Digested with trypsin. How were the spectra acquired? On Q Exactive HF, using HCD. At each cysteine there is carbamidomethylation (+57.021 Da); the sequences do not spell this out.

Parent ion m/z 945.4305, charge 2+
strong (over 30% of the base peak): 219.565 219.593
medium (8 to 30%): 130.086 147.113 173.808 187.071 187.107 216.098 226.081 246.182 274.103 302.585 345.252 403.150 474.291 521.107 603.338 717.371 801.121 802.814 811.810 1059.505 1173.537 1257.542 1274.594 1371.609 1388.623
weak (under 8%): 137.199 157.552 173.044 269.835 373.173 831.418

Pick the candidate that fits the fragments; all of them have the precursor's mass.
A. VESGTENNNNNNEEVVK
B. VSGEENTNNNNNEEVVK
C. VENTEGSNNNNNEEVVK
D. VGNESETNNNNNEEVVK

Candidate B, VSGEENTNNNNNEEVVK.

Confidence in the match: 0.99
Marked peaks: 130.086 = y1-NH3, 147.113 = y1, 187.071 = int GE, 187.107 = b2, 216.098 = int NT, 246.182 = y2, 274.103 = int SGE, 345.252 = y3, 373.173 = b4, 474.291 = y4, 603.338 = y5, 717.371 = y6, 831.418 = y7, 1059.505 = y9, 1173.537 = y10, 1274.594 = y11, 1371.609 = y12-NH3, 1388.623 = y12